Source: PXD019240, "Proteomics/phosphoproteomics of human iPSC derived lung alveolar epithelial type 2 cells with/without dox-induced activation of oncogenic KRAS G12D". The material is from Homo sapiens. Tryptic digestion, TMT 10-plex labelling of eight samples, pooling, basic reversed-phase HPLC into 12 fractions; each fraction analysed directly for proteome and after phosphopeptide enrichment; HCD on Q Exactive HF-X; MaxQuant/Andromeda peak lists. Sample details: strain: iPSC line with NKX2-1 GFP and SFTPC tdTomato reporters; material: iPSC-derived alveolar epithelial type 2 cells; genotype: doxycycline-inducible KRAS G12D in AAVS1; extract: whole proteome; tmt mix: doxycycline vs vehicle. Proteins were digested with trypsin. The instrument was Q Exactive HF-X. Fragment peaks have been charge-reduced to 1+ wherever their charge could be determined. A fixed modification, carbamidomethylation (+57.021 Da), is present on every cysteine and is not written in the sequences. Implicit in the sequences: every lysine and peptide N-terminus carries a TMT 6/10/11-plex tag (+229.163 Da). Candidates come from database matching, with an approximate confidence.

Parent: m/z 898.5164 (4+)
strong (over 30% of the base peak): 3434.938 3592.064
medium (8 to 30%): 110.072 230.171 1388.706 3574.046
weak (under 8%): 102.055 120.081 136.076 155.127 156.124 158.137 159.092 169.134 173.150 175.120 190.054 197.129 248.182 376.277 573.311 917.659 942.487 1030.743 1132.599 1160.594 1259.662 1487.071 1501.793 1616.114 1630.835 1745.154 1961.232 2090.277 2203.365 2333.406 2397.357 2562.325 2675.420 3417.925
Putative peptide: EGRPSGEAFVELESEEEVKLALKK, 99%
Chemical formula: C149[13C]16H272N34[15N]4O49
Theoretical neutral mass: 3590.0379 Da
Error: -0.4 ppm
Intensity explained: 33%
Protein: Heterogeneous nuclear ribonucleoprotein H2 (HNRNPH2, P55795)
Residues: 50-73
Neutral mass: 3590.036 Da
Peak assignments: 102.06 = E immonium | 120.08 = F immonium | 230.17 = cleaved tag | 376.28 = y1 | 917.66 = y4 | 942.49 = b7 | 1030.74 = y5 | 1132.60 = a9 | 1160.59 = b9 | 1259.66 = b10 | 1388.71 = b11 | 1487.07 = y7 | 1501.79 = b12 | 1616.11 = y8 | 1630.84 = b13 | 1745.15 = y9 | 1961.23 = y11 | 2090.28 = y12 | 2203.37 = y13